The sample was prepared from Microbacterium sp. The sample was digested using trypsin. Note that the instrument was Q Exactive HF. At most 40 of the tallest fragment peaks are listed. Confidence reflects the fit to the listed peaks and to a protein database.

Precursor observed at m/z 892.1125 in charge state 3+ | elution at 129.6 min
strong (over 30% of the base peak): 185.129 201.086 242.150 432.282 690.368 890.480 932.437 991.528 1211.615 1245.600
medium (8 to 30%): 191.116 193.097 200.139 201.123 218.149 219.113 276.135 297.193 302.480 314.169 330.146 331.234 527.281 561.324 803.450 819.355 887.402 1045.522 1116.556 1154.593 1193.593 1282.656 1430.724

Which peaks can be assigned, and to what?
y2 +AK 218.149 | y3 +L 331.234 | y4 +T 432.282 | y5 +E 561.324 | y6 +E 690.368 | y7 +I 803.450 | y8 +S 890.480 | y9 +T 991.528 | y10 +Y 1154.593 | y11 +G 1211.615 | y12 +A 1282.656 | b2 +AL 185.129 | b3 +G 242.150 | b8 819.355 | b9 +I 932.437 | b10 +L 1045.522 | b11 +A 1116.556 | b12 +E 1245.600 | y2-18 200.139 | y2-17 201.123 | y11-18 1193.593 | internal-FA-28 191.116 | internal-AE 201.086 | internal-FA 219.113 | internal-FAG 276.135 | internal-LAE 314.169

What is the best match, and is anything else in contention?
ALGMTSEEILAEFAGYTSIEETLAK
Confidence: high, 99%